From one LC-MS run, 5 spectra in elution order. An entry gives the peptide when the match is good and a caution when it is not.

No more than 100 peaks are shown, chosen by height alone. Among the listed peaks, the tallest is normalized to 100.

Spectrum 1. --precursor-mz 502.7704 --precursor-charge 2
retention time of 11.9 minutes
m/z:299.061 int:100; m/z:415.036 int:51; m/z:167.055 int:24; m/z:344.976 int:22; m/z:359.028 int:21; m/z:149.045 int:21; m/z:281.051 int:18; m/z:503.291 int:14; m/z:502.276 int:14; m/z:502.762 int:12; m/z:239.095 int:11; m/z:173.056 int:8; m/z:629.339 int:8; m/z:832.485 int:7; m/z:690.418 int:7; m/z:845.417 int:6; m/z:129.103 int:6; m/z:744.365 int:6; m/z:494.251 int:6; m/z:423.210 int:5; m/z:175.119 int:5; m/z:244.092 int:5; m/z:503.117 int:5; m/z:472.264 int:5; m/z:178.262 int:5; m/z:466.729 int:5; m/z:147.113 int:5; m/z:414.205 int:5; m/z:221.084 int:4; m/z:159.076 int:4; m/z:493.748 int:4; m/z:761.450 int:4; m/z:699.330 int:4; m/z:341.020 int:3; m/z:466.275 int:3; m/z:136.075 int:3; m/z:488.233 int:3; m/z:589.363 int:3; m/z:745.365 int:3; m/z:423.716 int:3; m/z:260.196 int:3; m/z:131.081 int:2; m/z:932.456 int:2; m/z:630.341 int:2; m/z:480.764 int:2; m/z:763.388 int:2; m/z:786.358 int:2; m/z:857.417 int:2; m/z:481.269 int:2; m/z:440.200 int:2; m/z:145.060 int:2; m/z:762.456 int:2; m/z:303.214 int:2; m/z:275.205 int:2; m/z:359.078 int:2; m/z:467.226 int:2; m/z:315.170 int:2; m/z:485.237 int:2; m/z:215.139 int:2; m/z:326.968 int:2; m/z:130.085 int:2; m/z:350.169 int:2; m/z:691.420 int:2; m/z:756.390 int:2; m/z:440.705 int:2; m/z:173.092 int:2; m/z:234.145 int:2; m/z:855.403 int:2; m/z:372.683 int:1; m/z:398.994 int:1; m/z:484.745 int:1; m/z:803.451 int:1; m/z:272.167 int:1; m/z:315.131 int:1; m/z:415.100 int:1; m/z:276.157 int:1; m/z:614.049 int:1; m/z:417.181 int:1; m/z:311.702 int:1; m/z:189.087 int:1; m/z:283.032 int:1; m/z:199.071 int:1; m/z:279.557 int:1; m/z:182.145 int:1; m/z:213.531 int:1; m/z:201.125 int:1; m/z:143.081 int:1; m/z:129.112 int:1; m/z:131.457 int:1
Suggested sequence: [Carbamyl]-EAATSNLKK
Confidence: about even, 40%
Precursor neutral mass: 1003.526 Da
Peak identities:
147.11	y1
275.21	y2
589.36	y5
690.42	y6
761.45	y7
832.49	y8
173.06	b1
244.09	b2
315.13	b3
129.10	y1-H2O
130.09	y1-NH3
145.06	a1
494.25	p-NH3++
691.42	y6 isotope
762.46	y7 isotope

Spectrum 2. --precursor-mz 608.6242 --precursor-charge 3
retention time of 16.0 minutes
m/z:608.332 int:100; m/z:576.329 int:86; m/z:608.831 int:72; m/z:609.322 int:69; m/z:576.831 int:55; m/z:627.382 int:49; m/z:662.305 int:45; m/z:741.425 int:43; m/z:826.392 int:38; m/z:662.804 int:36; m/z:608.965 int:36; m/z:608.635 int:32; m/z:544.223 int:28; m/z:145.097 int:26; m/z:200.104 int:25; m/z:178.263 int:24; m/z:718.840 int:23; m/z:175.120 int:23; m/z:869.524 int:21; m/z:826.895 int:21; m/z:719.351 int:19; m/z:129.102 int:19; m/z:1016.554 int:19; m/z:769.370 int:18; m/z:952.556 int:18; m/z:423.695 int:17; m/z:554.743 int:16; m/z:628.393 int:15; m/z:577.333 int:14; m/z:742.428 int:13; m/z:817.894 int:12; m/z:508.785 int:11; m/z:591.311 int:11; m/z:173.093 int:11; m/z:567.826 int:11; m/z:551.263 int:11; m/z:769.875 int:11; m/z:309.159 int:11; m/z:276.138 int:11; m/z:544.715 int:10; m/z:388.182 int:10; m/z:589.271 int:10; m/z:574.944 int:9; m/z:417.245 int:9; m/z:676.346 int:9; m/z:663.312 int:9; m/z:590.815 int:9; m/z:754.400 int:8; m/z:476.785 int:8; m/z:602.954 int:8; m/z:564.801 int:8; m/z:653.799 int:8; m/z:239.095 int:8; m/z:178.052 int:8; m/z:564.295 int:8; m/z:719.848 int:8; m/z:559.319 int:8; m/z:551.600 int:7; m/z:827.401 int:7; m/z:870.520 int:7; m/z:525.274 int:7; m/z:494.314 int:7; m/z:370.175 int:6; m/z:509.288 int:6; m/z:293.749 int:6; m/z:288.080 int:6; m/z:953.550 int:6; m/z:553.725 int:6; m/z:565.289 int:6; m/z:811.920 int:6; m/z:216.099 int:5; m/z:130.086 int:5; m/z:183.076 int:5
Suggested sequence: TANTISKFDNN[Deamidated]GNRDR
Confidence: highly likely, 90%
Runners-up: TANTISKFDN[Deamidated]NGNRDR (less likely, 5%)
The site of the modification is ambiguous.
Matched intensity: 27% | Cleavages seen: 9 of 15 | Precursor neutral mass: 1822.851 Da
Peak identities (best match):
175.12	y1
309.16	y5++
423.70	y7++
554.74	y9++
662.31	y11++
718.84	y12++
769.37	y13++
826.39	y14++
551.26	y14+++
574.94	y15+++
173.09	b2
388.18	b4
653.80	y11-NH3++
370.18	b4-H2O
145.10	a2
602.95	p-NH3+++
551.60	y14+++ isotope
662.80	y11++ isotope
663.31	y11++ 2nd isotope
769.88	y13++ isotope
826.90	y14++ isotope
827.40	y14++ 2nd isotope

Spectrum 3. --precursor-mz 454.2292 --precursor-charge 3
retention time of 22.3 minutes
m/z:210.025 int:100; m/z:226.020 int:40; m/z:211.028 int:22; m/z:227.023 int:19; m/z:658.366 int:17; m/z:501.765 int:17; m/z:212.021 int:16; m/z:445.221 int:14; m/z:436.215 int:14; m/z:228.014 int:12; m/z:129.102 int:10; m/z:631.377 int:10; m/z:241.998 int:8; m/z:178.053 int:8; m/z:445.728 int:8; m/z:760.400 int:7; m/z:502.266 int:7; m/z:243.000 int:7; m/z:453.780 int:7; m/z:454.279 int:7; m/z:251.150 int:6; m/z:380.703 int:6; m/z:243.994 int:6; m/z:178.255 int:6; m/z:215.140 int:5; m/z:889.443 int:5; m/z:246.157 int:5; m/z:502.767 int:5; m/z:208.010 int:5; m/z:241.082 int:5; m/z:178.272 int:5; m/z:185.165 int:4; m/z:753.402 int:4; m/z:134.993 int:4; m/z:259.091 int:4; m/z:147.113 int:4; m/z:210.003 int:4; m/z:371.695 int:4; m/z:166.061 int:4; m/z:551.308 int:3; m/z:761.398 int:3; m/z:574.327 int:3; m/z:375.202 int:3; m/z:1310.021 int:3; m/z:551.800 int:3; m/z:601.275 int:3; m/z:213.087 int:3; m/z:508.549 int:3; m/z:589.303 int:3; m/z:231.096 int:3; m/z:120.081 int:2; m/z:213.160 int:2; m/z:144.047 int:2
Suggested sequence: EEVLEEGAKEAR with an M+1 precursor
Confidence: almost certain, 99%
Matched intensity: 23% | Cleavages seen: 7 of 11 | Precursor neutral mass: 1359.666 Da (M+1 peak)
Peak identities:
246.16	y2
375.20	y3
574.33	y5
760.40	y7
380.70	y7++
889.44	y8
445.22	y8++
501.77	y9++
551.31	y10++
259.09	b2
371.70	y7-H2O++
436.22	y8-H2O++
241.08	b2-H2O
231.10	a2
502.27	y9++ isotope
502.77	y9++ 2nd isotope
761.40	y7 isotope

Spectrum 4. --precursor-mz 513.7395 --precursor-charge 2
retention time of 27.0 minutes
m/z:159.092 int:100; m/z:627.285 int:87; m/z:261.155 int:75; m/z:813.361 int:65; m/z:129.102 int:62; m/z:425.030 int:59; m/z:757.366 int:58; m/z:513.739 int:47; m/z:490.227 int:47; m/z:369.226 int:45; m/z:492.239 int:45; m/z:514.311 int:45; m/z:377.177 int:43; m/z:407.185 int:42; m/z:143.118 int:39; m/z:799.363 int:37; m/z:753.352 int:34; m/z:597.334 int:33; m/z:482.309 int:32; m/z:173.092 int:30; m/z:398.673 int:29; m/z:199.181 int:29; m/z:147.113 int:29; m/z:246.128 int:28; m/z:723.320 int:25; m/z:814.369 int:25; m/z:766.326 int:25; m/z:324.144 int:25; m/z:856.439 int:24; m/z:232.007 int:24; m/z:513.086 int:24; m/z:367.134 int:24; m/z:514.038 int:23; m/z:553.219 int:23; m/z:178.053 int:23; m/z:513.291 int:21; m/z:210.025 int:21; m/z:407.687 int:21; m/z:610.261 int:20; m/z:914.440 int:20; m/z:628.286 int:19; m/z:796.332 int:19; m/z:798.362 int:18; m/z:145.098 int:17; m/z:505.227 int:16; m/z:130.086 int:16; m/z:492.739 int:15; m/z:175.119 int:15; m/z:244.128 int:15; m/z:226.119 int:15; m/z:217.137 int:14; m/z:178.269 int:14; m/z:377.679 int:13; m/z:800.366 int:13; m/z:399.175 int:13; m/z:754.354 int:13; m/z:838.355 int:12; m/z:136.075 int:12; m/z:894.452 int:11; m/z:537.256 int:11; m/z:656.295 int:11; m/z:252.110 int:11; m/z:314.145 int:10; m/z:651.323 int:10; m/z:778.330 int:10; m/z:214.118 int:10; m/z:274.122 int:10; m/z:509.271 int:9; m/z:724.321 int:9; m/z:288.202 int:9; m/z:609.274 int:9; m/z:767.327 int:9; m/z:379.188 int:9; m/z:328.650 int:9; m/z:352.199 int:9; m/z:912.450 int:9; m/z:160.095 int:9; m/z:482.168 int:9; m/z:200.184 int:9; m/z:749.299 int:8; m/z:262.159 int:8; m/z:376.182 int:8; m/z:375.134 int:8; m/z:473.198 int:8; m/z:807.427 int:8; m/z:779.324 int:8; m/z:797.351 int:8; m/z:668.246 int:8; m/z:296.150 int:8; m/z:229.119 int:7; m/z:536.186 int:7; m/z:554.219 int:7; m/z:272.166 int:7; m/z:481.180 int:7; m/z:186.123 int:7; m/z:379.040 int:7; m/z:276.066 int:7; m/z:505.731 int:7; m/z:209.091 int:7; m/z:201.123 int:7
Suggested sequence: [Carbamyl]-GIWHNDNK
Confidence: highly likely, 90%
Matched intensity: 44% | Cleavages seen: 6 of 7 | Precursor neutral mass: 1025.464 Da
Peak identities:
147.11	y1
261.16	y2
376.18	y3
490.23	y4
627.29	y5
314.15	y5++
813.36	y6
407.19	y6++
214.12	b2
537.26	b4
766.33	b6
129.10	y1-H2O
130.09	y1-NH3
244.13	y2-NH3
473.20	y4-NH3
609.27	y5-H2O
610.26	y5-NH3
796.33	y6-NH3
398.67	y6-NH3++
749.30	b6-NH3
186.12	a2
505.23	p-NH3++
513.74	p++
367.13	int. HND
481.18	int. HNDN
553.22	int. WHND
159.09	immonium W
160.10	immonium W isotope
262.16	y2 isotope
399.18	y6-NH3++ isotope
407.69	y6++ isotope
505.73	p-NH3++ isotope
554.22	int. WHND isotope
628.29	y5 isotope
767.33	b6 isotope
814.37	y6 isotope

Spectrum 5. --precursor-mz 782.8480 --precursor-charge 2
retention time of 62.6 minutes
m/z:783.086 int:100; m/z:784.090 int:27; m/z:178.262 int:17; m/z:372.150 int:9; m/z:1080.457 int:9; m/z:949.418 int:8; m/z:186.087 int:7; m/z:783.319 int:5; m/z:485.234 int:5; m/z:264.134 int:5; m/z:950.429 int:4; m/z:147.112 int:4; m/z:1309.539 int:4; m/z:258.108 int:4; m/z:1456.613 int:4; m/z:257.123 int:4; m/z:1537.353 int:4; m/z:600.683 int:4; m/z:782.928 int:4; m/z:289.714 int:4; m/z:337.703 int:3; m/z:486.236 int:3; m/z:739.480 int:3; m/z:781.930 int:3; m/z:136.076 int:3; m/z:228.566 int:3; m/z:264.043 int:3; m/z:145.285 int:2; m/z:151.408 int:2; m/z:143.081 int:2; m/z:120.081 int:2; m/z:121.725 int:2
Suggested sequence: [Carbamyl]-AAADLMAYC[Carbamidomethyl]EAHAK
Confidence: less likely, 35%
Precursor neutral mass: 1563.681 Da
Peak identities:
147.11	y1
949.42	y8
1080.46	y9
186.09	b2
257.12	b3
372.15	b4
485.23	b5
143.08	int. AA
258.11	int. AAD
136.08	immonium Y
950.43	y8 isotope

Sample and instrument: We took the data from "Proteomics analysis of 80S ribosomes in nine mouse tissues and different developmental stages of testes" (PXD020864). This one is from Mus musculus. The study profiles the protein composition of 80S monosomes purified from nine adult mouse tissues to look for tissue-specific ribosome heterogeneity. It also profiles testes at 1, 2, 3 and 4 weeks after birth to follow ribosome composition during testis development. Sample details: material: brain; time: adult; extract: 80S ribosome (monosome) proteins. The digest was prepared with trypsin. The measurements used Orbitrap Fusion Lumos as the mass spectrometer and HCD for fragmentation.